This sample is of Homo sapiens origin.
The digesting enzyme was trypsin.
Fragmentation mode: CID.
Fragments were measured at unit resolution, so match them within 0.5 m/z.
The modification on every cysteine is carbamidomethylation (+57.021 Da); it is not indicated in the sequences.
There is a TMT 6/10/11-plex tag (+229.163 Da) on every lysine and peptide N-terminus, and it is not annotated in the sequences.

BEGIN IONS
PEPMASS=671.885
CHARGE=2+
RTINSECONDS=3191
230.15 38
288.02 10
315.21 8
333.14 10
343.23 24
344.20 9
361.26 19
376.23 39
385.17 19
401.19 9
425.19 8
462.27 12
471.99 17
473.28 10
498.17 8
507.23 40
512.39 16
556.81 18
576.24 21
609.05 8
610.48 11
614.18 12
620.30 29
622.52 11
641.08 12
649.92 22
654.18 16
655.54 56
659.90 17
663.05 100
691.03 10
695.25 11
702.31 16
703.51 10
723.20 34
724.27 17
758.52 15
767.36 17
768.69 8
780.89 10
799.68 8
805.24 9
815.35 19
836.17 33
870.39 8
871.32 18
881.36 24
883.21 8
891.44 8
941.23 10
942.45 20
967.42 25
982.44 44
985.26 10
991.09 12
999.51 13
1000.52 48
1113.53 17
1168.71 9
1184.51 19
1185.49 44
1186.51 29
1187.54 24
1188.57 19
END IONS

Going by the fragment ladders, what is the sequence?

The precursor, m/z 671.885 with charge state 2+, has neutral mass 1341.755 Da.

y ions in order from the C-terminus, measured from water plus a proton (19.018):
y1 376.23: +357.21 = K(+229.16)
y2 507.23: +131.00 = M
y3 620.30: +113.07 = L/I
y4 767.36: +147.06 = F
y5 881.36: +114.00 = N
y6 982.44: +101.08 = T
Final y -> MH+: 360.32 = M with the terminal +229.16

The b ions, taken from the N-terminus, build up from a proton (1.007):
b1 361.26: +360.25 = M with the terminal +229.16
b2 462.27: +101.01 = T
b3 576.24: +113.97 = N
b4 723.20: +146.96 = F
b6 967.42: +244.22 = a gap that could be D + E, or F + P, or L/I + M, or M(+15.99) + P
Gap from the last b ion to MH+ - H2O: 357.33 = K(+229.16)

Peptide match MTNFIMK; calc. mass 1341.755 Da. The mass differences alone cannot distinguish L from I.

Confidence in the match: 0.99
Peak identities: y1 376.23, y2 507.23, y3 620.30, y4 767.36, y5 881.36, y6 982.44, b1 361.26, b2 462.27, b3 576.24, b4 723.20, b6 967.42, a1 333.14, a4 695.25, parent-H2O++ 663.05, b4 13C 724.27